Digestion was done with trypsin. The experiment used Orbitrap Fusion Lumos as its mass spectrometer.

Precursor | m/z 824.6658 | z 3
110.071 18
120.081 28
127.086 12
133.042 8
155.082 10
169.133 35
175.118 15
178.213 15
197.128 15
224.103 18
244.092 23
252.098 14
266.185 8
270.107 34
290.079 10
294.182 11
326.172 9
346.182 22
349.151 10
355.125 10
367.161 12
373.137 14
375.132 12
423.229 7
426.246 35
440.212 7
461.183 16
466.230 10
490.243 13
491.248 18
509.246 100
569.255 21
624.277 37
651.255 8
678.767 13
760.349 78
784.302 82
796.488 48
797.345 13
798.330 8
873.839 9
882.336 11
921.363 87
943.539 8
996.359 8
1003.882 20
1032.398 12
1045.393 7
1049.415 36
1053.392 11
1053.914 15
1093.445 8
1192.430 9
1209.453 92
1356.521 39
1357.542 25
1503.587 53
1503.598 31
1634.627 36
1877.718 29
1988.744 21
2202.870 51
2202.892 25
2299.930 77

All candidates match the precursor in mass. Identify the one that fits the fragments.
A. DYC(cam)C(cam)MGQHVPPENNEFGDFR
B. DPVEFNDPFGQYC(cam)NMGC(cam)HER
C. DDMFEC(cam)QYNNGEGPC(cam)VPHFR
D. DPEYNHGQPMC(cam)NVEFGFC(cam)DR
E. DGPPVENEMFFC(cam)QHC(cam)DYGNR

The answer is DGPPVENEMFFC(cam)QHC(cam)DYGNR, option E.

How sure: firm
Identified fragments:
mz,ion
110.071,imm H
120.081,imm F
127.086,int. GP-CO
133.042,imm C(cam)
155.082,int. GP
169.133,int. PV-CO
175.118,y1
197.128,int. PV
244.092,int. EN
252.098,b3-H2O
270.107,b3
294.182,int. PPV
326.172,int. PVE
346.182,y3
349.151,b4-H2O
355.125,int. ENE-H2O
367.161,b4
373.137,int. ENE
375.132,int. NEM
440.212,int. PVEN
461.183,y7++
466.230,b5
509.246,y4
569.255,int. PVENE
624.277,y5
678.767,y10++
784.302,y6
873.839,y13-NH3++
882.336,y13++
921.363,y7
1003.882,y15++
1032.398,y8-NH3
1049.415,y8
1093.445,y17-NH3++
1192.430,y9-NH3
1209.453,y9
1356.521,y10
1503.587,y11
1634.627,y12
1877.718,y14
1988.744,y15-H2O
2202.870,y17
2299.930,y18